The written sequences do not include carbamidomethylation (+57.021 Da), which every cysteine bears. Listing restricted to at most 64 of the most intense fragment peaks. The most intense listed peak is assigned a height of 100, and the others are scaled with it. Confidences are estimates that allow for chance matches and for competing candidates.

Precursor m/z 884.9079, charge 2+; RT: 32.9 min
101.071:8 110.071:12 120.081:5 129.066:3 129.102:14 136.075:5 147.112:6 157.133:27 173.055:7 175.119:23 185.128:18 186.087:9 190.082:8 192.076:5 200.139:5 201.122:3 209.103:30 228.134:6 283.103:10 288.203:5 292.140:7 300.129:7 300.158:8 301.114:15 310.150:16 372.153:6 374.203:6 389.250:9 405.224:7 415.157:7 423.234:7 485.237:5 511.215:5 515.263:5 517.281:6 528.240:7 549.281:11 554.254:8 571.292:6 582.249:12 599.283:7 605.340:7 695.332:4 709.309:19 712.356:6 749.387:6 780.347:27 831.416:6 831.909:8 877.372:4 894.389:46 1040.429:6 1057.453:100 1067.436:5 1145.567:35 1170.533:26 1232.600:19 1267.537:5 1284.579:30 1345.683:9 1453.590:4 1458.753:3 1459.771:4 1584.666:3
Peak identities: 175.12 [y1], 288.20 [y2], 389.25 [y3], 549.28 [y4], 709.31 [y5], 780.35 [y6], 894.39 [y7], 1057.45 [y8], 1170.53 [y9], 1284.58 [y10], 185.13 [b2], 300.16 [b3], 485.24 [b5], 599.28 [b6], 712.36 [b7], 1040.43 [y8-NH3], 582.25 [b6-NH3], 695.33 [b7-NH3], 157.13 [a2], 173.06 [int. DG], 186.09 [int. GQ], 200.14 [int. NI-CO], 228.13 [int. NI], 300.13 [int. GQN], 301.11 [int. DGQ], 415.16 [int. DGQN], 101.07 [imm. Q], 136.08 [imm. Y]
Leading candidate: ALDGQNIYNACCTLR
Assignment confidence: 0.99
Also possible: none in contention
PTMs: only the fixed ones | Chemical formula: C72H117N23O25S2 | Monoisotopic mass: 1767.8032 Da | Precursor mass error: -1.1 ppm | Observed mass: 1767.801 Da | Order not shown by the fragments: A1-L2, G4-Q5

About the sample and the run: The sample was taken from Homo sapiens. Fragmented by HCD.